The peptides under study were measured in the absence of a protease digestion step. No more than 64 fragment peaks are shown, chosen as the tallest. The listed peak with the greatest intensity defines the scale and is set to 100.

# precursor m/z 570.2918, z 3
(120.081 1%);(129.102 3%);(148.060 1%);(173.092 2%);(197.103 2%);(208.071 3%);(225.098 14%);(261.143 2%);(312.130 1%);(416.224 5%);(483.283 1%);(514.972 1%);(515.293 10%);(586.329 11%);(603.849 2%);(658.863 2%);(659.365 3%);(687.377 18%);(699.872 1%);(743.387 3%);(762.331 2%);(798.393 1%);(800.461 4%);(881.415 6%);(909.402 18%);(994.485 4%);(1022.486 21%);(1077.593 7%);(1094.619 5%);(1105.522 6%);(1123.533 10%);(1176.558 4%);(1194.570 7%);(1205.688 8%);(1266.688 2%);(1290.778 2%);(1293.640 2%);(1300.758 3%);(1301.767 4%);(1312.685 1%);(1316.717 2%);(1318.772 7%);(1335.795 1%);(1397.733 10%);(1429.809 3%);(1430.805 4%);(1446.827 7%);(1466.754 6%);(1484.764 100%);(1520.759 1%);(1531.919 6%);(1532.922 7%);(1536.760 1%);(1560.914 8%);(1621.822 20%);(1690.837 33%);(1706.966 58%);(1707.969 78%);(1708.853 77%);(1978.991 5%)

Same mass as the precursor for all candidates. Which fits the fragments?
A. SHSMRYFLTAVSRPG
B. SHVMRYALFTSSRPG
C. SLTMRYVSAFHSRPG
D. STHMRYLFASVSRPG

Option A: SHSMRYFLTAVSRPG. Matches (b and y ions) = 19 for A, 7 for B, 5 for C and 8 for D.

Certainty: secure, 99%
Assigned peaks:
imm(F)	120.081
y2	173.092
a2	197.103
b2	225.098
b3	312.130
y4	416.224
y5	515.293
y6	586.329
y7	687.377
b6	762.331
y8	800.461
b7	909.402
a8	994.485
b8	1022.486
b9-18	1105.522
b9	1123.533
b10-18	1176.558
b10	1194.570
y11	1266.688
b11	1293.640
y12	1397.733
y13-18	1466.754
y13	1484.764
b13	1536.760
y14	1621.822
precursor	1708.853